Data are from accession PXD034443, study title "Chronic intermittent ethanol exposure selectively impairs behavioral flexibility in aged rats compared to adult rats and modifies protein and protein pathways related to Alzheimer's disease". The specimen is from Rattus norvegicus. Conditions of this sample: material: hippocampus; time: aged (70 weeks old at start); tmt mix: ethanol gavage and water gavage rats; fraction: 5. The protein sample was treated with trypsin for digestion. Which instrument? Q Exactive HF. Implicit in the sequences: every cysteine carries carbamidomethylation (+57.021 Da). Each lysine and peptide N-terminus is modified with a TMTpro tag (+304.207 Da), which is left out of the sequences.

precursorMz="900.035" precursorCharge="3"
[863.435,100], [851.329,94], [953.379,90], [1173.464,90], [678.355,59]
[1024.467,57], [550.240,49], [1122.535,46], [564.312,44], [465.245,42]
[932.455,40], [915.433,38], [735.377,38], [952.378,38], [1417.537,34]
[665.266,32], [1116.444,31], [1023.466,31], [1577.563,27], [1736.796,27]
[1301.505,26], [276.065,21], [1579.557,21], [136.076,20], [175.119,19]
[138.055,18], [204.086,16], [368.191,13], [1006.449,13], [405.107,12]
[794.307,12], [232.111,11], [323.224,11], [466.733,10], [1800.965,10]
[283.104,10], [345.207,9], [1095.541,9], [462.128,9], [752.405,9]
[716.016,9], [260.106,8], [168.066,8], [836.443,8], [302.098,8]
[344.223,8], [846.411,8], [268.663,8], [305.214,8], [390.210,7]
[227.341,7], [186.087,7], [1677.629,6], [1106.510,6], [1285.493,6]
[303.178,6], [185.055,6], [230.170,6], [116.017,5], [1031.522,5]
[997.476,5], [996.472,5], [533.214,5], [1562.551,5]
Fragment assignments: y1 175.119; y2 303.178; y3 390.210; y4 550.240; y5 665.266; y6 794.307; y7 851.329; y8 952.378; y11 1301.505; b1 465.245; b2 564.312; b3 678.355; b4 735.377; b5 863.435; b6 1023.466; b7 1122.535; y4-NH3 533.214; b5-NH3 846.411; b6-NH3 1006.449; int. GQ 186.087; int. CV-CO 232.111; int. CV 260.106; int. CD 276.065; int. DEG 302.098; int. CDE 405.107; int. CDEG 462.128; imm(Y) 136.076; cleaved tag 305.214
Plausible peptides:
- CVNGQCVCDEGYTGEDCSQR (confidence 0.99)
PTMs: only the fixed ones
Theoretical neutral mass: 2697.0848 Da
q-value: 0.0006
Source protein: Tenascin (Tnc, A0A8I6ARC1)
Position in protein: 418-437
Protein's organism: Rattus norvegicus
Residues whose order the peaks leave open: C8-D9, E10-Y12